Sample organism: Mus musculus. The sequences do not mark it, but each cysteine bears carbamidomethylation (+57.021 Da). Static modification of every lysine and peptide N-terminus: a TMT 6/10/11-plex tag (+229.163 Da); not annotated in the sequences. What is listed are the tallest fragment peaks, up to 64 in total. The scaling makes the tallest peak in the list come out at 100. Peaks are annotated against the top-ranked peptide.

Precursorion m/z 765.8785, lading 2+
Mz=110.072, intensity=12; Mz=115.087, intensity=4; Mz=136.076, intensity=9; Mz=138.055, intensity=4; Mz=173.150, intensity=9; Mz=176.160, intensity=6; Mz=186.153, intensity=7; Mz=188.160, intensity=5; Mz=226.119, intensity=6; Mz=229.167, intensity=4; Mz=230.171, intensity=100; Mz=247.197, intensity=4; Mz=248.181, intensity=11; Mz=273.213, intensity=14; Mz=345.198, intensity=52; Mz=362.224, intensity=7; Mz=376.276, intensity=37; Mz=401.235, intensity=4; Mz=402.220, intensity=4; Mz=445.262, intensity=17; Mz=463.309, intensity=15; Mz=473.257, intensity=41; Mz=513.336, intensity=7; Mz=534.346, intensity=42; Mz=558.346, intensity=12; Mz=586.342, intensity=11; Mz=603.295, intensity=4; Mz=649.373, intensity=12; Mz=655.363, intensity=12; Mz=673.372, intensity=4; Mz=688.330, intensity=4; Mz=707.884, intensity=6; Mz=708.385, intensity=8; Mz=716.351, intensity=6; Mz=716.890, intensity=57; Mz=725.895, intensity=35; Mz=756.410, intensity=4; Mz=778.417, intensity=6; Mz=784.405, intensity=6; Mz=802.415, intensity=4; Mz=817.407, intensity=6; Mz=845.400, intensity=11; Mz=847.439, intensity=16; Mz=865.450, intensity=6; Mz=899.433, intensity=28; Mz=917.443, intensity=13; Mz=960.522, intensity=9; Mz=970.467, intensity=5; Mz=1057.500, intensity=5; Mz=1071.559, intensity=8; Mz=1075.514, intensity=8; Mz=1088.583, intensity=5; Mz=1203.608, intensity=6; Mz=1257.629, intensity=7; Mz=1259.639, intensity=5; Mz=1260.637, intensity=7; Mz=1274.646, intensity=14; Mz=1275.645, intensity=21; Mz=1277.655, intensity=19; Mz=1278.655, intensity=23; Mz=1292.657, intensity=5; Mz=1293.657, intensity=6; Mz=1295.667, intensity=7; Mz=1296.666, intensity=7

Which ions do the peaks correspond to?
ion	m/z
y1	376.28
y2	463.31
y3	534.35
y4	649.37
y5	778.42
b1	345.20
b2	473.26
b3	586.34
y6-H3PO4	847.44
y7-H3PO4	960.52
y8-H3PO4	1088.58
b4-H3PO4	655.36
b5-H3PO4	784.41
b6-H3PO4	899.43
b7-H3PO4	970.47
b8-H3PO4	1057.50
a2	445.26
a3	558.35
parent-H3PO4²⁺	716.89
cleaved tag	230.17

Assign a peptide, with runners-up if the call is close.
{"DQLS[+79.9663]EDASK": "99%"}

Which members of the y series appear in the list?
y1, y2, y3, y4 and y5.

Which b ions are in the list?
b1, b2 and b3.

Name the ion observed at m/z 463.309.
The m/z 463.309 peak is y2, meaning the last 2 residues (SK), charge 1+.

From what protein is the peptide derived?
Secretogranin-2 (Scg2, Q03517), residues 303 to 311.